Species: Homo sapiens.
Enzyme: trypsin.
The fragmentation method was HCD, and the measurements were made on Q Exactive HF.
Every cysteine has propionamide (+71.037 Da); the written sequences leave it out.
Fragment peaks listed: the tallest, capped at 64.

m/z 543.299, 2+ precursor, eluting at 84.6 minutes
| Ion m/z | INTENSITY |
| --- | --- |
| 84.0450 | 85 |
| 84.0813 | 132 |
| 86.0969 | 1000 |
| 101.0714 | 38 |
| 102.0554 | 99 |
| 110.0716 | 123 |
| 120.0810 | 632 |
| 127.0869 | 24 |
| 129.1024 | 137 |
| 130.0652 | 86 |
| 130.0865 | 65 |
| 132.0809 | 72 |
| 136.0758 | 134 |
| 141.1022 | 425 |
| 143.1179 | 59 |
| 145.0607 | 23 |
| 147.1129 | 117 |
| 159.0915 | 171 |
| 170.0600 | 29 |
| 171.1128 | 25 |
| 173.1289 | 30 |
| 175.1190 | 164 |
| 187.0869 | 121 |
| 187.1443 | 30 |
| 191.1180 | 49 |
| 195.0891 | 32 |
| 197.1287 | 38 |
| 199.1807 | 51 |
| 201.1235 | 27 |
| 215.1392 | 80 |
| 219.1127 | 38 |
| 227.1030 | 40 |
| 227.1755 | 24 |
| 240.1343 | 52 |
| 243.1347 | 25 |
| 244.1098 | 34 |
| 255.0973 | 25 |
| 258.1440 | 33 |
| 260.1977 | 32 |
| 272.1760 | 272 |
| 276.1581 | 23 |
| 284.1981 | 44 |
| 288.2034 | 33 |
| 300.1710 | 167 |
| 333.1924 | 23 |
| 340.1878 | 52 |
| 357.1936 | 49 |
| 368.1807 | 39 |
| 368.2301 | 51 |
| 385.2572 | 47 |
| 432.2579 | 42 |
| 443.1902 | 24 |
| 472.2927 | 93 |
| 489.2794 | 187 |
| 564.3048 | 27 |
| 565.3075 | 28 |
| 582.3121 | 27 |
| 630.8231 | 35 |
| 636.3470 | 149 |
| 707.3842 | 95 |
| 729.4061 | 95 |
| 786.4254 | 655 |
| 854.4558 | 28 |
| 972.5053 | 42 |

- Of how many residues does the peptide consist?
  9 amino acid residues.

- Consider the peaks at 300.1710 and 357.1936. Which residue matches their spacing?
  Taking the difference yields 57.0226, in agreement with glycine (G), residue mass 57.0215.

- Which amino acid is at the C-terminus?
  The residue is arginine (R).

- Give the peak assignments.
  y1 175.1190, y2 288.2034, y3 385.2572, y4 472.2927, y6 729.4061, y7 786.4254, y8 972.5053, b2 300.1710, b3 357.1936, y3-NH3 368.2301, a2 272.1760, int(WG) 244.1098, Imm-L/I 86.0969, Imm-W 159.0915

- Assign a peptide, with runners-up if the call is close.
  LWGWASPLR
Probability: 0.99

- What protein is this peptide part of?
  Activating signal cointegrator 1 complex subunit 3 (ASCC3, Q8N3C0), residues 1120 to 1128.

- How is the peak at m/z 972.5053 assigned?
  m/z 972.5053 is identified as y8, representing the last 8 residues (WGWASPLR), charge 1+.

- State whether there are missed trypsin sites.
  None present.